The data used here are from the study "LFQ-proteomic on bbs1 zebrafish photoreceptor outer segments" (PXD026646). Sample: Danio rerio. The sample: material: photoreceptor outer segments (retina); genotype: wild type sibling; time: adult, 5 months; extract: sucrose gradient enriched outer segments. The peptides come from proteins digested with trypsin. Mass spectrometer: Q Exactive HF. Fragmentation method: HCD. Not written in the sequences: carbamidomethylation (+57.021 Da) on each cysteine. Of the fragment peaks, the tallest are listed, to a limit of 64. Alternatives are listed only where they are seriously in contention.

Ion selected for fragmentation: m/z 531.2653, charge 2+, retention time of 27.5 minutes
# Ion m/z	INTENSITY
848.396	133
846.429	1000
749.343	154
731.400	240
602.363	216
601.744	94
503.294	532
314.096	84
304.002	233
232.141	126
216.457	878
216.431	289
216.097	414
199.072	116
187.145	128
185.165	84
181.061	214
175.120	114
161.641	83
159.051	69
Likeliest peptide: SQDEVSAIGR
Certainty: very high
Alternative assignments: n/a
PTMs: none
Molecular formula: C42H72N14O18
Calculated mass: 1060.5149 Da
Cleavages seen: 6 of 9
Peak identities: [(175.120, "y(1)"), (199.072, "b(2)-NH3"), (216.097, "b(2)"), (232.141, "y(2)"), (314.096, "b(3)-NH3"), (503.294, "y(5)"), (602.363, "y(6)"), (731.400, "y(7)"), (846.429, "y(8)")]